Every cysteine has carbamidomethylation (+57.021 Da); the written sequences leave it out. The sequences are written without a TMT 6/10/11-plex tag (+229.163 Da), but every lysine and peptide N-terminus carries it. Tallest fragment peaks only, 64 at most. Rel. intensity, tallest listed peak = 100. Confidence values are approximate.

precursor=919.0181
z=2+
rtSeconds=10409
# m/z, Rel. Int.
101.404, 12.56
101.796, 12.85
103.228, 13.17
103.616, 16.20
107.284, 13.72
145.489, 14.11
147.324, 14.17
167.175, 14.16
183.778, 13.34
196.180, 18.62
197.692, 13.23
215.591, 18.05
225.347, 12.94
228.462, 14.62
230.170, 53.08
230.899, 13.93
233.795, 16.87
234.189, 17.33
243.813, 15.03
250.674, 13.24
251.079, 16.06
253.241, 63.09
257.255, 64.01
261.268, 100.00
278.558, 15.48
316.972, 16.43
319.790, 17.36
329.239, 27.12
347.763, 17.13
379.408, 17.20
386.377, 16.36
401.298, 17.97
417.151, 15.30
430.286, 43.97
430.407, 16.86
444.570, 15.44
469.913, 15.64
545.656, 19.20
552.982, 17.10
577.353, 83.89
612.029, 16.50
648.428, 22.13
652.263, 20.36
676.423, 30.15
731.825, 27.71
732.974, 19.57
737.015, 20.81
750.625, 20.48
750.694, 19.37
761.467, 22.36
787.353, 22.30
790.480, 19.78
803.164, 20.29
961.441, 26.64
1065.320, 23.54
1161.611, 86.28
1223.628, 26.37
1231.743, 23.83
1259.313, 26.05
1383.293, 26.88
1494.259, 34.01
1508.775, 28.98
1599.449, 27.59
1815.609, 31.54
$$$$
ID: VTFVPFYAGSYK
Confidence: 0.90
Modified residues: only the fixed ones; Elemental formula: C85[13C]8H135N15[15N]2O21; Calculated monoisotopic mass: 1836.0228 Da; Backbone bonds with an ion: 4 of 11; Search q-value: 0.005; Measured neutral mass: 1836.022 Da; Stretches of unproven order: P5-K12
Peak assignments: 1161.611 -> y(8); 329.239 -> b(1); 430.286 -> b(2); 577.353 -> b(3); 676.423 -> b(4); 648.428 -> a(4); 230.170 -> intact tag

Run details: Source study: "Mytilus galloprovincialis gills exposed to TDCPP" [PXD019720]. The sample material stems from Mytilus galloprovincialis. The sample: run type: fraction series; material: gills; mixed conditions: control, solvent control (acetone) and TDCPP 10 µg/L at 7 and 28 days; extract: high pH reversed-phase peptide fraction; fraction: fraction 8. The digestion used trypsin. The mass spectrometer used for acquisition was LTQ Orbitrap Elite.